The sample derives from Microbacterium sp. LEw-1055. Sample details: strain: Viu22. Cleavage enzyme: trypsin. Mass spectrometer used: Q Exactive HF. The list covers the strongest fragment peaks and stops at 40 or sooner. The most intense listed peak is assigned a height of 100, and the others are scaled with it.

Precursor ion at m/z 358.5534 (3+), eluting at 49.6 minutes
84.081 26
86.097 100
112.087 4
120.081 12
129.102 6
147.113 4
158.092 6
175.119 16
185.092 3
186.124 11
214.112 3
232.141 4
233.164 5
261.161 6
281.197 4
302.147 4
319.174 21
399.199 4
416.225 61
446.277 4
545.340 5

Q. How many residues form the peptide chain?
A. The peptide has 10 residues.

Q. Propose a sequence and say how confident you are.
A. GKLFVLPSGR
P(correct): 0.99
Competing matches: nothing close

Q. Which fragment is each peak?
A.
* 86.097 = immonium L/I
* 416.225 = y4
* 84.081 = immonium K-17
* 319.174 = y3
* 175.119 = y1
* 120.081 = immonium F
* 186.124 = b2
* 158.092 = y1-17
* 261.161 = int LF
* 545.340 = b5
* 233.164 = int LF-28
* 399.199 = y4-17
* 302.147 = y3-17
* 232.141 = y2
* 112.087 = immonium R-17
* 281.197 = b3-18
* 446.277 = b4
* 185.092 = int PS

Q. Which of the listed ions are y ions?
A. y1, y2, y3 and y4.

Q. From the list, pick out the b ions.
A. b2, b4 and b5.

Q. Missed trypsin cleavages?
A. The missed-cleavage count is 1, with no cut after K2.